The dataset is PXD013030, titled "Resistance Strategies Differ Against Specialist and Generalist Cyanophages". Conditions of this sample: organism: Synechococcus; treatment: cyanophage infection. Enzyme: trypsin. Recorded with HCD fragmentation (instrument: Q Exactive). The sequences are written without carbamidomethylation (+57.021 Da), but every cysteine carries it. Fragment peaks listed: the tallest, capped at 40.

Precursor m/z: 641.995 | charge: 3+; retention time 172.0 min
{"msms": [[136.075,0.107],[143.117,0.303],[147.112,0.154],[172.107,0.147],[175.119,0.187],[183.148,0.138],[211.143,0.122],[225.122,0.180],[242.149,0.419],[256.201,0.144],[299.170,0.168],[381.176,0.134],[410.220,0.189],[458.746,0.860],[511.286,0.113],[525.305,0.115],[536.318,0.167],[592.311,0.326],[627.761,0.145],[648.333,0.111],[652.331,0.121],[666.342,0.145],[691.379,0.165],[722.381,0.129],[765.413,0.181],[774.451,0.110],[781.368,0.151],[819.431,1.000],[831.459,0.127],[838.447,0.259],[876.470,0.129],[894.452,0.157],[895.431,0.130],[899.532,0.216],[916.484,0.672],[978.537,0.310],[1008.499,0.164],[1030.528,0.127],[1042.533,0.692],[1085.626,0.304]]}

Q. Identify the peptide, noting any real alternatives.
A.
1. IPPADATVENPPADLFTR (confident)

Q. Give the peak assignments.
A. 819.431 -> y7+, 458.746 -> y8++, 916.484 -> y8+, 410.220 -> y7++, 175.119 -> y1+, 765.413 -> b8+, 536.318 -> y4+, 1008.499 -> b10+, 894.452 -> b9+, 666.342 -> b7+, 183.148 -> a2+, 381.176 -> PPAD internal, 722.381 -> y6+, 1030.528 -> y9+, 211.143 -> b2+, 648.333 -> b7-H2O+